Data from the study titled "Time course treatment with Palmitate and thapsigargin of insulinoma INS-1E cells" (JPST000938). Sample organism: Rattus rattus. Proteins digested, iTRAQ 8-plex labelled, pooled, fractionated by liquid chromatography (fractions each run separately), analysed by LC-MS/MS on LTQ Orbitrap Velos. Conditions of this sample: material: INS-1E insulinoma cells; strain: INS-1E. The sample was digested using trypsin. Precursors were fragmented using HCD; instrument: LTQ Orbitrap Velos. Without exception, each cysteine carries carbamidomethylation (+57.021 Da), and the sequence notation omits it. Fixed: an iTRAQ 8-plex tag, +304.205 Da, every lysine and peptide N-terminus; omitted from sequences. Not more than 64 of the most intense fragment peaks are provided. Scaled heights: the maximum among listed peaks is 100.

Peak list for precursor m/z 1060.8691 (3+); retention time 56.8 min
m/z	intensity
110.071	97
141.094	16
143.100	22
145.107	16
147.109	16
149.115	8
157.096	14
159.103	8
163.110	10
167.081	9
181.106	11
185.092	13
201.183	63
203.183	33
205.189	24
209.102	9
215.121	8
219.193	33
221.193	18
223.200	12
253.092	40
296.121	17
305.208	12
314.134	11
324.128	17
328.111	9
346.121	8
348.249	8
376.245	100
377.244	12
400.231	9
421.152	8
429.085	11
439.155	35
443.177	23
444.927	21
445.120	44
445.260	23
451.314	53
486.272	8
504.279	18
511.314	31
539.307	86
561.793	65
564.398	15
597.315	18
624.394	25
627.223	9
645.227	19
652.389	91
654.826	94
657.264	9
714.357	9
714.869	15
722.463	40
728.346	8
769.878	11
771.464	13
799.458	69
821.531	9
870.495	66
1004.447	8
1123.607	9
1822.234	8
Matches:
1. AYLFAHDADFM(+15.99)PSEESDLVGTLK | near certain, 99%
Calculated monoisotopic mass: 3179.5946 Da | Error: -2.9 ppm | Share of listed intensity explained: 70% | Measured neutral mass: 3179.585 Da | Stretches of unproven order: F10-L18, G20-T21
Peak assignments:
110.071	97	imm. H
141.094	16	?
143.100	22	?
145.107	16	?
147.109	16	?
149.115	8	?
157.096	14	internal-VG
159.103	8	?
163.110	10	?
167.081	9	internal-PS-H2O
181.106	11	internal-AH-CO
185.092	13	internal-PS
201.183	63	?
203.183	33	?
205.189	24	?
209.102	9	internal-AH
215.121	8	?
219.193	33	?
221.193	18	?
223.200	12	?
253.092	40	internal-HD
296.121	17	internal-PSE-H2O
305.208	12	whole tag
314.134	11	internal-PSE
324.128	17	internal-AHD
328.111	9	internal-SEE-H2O
346.121	8	internal-SEE
348.249	8	a1
376.245	100	b1
377.244	12	b1+i
400.231	9	?
421.152	8	?
429.085	11	?
439.155	35	internal-HDAD
443.177	23	internal-PSEE
444.927	21	?
445.120	44	?
445.260	23	?
451.314	53	y1
486.272	8	?
504.279	18	b6^2
511.314	31	a2
539.307	86	b2
561.793	65	b7^2
564.398	15	y2
597.315	18	b8^2
624.394	25	a3
627.223	9	?
645.227	19	internal-PSEESD
652.389	91	b3
654.826	94	b9^2
657.264	9	?
714.357	9	?
714.869	15	?
722.463	40	y4
728.346	8	?
769.878	11	?
771.464	13	a4
799.458	69	b4
821.531	9	y5
870.495	66	b5
1004.447	8	?
1123.607	9	?
1822.234	8	?